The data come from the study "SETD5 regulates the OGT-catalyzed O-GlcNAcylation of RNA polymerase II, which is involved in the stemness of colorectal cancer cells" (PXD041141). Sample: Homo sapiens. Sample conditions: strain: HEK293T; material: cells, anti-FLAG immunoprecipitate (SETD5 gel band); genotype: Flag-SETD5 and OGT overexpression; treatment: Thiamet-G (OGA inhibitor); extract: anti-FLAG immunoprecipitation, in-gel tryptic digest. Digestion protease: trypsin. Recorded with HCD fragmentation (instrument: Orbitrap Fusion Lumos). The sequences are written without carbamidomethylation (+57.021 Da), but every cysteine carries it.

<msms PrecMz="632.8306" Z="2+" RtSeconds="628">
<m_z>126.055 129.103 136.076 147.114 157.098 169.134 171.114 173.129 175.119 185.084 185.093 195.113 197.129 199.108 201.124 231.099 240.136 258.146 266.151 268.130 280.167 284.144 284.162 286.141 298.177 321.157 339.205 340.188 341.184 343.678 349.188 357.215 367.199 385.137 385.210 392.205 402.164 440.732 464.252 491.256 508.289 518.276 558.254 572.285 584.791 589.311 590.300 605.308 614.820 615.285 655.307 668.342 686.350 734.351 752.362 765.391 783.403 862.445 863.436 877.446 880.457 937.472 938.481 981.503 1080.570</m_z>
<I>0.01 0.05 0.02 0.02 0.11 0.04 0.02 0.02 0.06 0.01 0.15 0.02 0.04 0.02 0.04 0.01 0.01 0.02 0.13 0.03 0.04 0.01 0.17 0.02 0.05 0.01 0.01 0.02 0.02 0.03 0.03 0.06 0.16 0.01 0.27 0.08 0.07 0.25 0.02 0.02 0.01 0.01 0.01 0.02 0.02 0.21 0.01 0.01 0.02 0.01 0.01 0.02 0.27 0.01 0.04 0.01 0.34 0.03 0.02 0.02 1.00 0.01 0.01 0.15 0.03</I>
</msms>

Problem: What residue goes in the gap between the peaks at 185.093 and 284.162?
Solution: gap=99.069; residue=valine (V); residue mass=99.068

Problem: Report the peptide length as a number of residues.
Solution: 13 residues long.

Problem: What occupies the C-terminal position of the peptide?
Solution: Lysine [K].

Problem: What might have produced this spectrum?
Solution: SPVTPPPPNSGSK (prob. 99%)

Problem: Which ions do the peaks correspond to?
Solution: 880.457 [y9], 783.403 [y8], 385.210 [b4], 686.350 [y7], 440.732 [y9++], 284.162 [b3], 367.199 [b4-H2O], 981.503 [y10], 185.093 [b2], 266.151 [b3-H2O], 157.098 [a2], 392.205 [y8++], 357.215 [a4], 298.177 [internal PVT], 129.103 [y1-H2O], 169.134 [internal PV-CO], 197.129 [internal PV], 201.124 [internal VT], 280.167 [internal PVT-H2O], 1080.570 [y11], 343.678 [y7++], 862.445 [y9-H2O], 171.114 [internal TP-CO], 147.114 [y1], 863.436 [y9-NH3], 195.113 [internal PP], 491.256 [y10++], 199.108 [internal TP], 173.129 [internal VT-CO], 464.252 [b5-H2O], 668.342 [y7-H2O], 590.300 [internal PPPPNS], 765.391 [y8-H2O]